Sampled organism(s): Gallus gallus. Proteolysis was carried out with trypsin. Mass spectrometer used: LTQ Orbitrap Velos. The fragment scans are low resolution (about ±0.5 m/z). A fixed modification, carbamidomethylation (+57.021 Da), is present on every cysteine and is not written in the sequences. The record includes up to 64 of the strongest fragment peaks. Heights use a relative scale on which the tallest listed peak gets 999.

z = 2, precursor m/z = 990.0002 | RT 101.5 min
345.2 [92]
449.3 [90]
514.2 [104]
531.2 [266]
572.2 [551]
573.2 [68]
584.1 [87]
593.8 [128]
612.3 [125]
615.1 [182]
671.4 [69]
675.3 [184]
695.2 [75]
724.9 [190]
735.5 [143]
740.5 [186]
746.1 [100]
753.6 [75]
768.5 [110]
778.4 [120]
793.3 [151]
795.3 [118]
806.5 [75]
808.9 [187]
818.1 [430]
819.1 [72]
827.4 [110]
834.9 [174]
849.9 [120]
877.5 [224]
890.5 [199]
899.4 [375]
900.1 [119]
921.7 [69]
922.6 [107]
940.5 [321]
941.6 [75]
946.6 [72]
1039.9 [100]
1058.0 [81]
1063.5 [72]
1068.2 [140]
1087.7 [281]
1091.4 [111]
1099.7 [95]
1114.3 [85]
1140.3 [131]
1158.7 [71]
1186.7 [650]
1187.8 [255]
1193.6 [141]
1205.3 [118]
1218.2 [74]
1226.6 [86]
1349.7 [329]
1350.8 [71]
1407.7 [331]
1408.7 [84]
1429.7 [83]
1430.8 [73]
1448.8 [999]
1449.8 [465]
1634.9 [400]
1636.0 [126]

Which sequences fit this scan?
SGGKLEPASLFVYVWYY
Estimated confidence: very strong

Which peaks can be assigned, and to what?
345.2	y2
531.2	y3
793.3	y5
1407.7	y11
946.6	y16++
572.2	b6
740.5	b8
827.4	b9
940.5	b10
1087.7	b11
1186.7	b12
593.8	b12++
1349.7	b13
1448.8	b14
724.9	b14++
1634.9	b15
818.1	b15++
899.4	b16++
514.2	y3-NH3
612.3	y4-H2O
922.6	b10-H2O
1158.7	a12
573.2	b6 isotope
941.6	b10 isotope
1187.8	b12 isotope
1350.8	b13 isotope
1408.7	y11 isotope
1449.8	b14 isotope
1636.0	b15 isotope

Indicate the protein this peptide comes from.
1-phosphatidylinositol 4,5-bisphosphate phosphodiesterase zeta-1 (PLCZ1, Q2VRL0), residues 621 to 637.